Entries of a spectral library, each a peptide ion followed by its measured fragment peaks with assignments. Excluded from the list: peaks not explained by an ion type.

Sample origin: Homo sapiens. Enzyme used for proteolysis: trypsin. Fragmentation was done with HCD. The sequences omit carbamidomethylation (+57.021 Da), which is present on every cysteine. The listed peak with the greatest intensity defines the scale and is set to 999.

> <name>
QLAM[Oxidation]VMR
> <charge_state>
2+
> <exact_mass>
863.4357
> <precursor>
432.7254
559.3030 999 <y5-CH4SO>
623.2999 467 <y5>
175.1194 431 <y1>
423.7203 377 <parent-H2O²⁺>
488.2648 331 <y4-CH4SO>
405.2285 312 <y3>
214.1556 293 <a2>
224.1398 258 <b2-H2O>
552.2640 231 <y4>
296.1603 199 <b3-NH3>
306.1597 162 <y2>
295.1765 89 <b3-H2O>
672.3895 82 <y6-CH4SO>
289.1326 69 <y2-NH3>
225.1232 42 <b2-NH3>
242.1502 41 <b2>
158.0929 35 <y1-NH3>
313.1870 32 <b3>
736.3781 32 <y6>
443.1984 26 <b4-NH3>
268.1251 25 <y4-NH3²⁺>
244.6366 24 <y4-CH4SO²⁺>
276.6362 20 <y4²⁺>
END
Confidence: almost certain

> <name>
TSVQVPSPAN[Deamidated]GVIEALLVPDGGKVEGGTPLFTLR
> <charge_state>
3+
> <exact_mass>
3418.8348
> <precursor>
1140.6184
1453.2874 999 <y29²⁺>
416.2137 530 <b4>
515.2822 464 <b5>
497.2715 232 <b5-H2O>
228.1341 211 <int(VQ)>
1220.1860 163 <y24²⁺ iso1>
1643.8748 162 <y16>
487.2872 129 <a5>
822.4405 128 <y16²⁺>
270.1445 123 <b3-H2O>
1361.2449 114 <y27²⁺>
1219.6863 100 <y24²⁺>
398.2032 92 <b4-H2O>
288.1551 64 <b3>
1502.8242 54 <y30²⁺>
315.1660 54 <int(SVQ)>
1431.7935 51 <y14>
1277.1993 50 <y25²⁺>
327.2026 49 <int(VQV)>
189.0869 49 <b2>
1444.2836 49 <y29-H2O²⁺>
200.1393 47 <int(VQ-CO)>
498.2545 40 <b5-NH3>
101.0712 36 <imm. Q>
1404.7627 36 <y28²⁺>
468.2090 32 <int(PSPAN[Deamidated])>
1742.9421 32 <y17>
388.2190 30 <a4>
414.2343 26 <int(SVQV)>
699.3662 26 <b7>
369.2129 25 <int(GTPL)>
871.9769 24 <y17²⁺>
961.5446 22 <y9>
187.1075 22 <int(SV)>
312.1545 19 <int(VPD)>
175.1187 18 <y1>
353.1817 18 <int(PSPA)>
297.1551 17 <int(SVQ-H2O)>
612.3350 16 <b6>
1090.5834 16 <y10>
399.1838 15 <b4-NH3>
716.3999 15 <y14²⁺>
1856.0283 14 <y18>
185.0922 13 <int(PS)>
746.4545 12 <y6>
412.2195 12 <int(QVPS)>
243.1335 12 <int(IE)>
867.4531 11 <b9>
1020.5753 11 <y20²⁺>
159.1127 11 <int(SV-CO)>
342.2024 11 <int(VIE)>
171.0757 11 <b2-H2O>
1312.7198 10 <y26²⁺>
END
Confidence: almost certain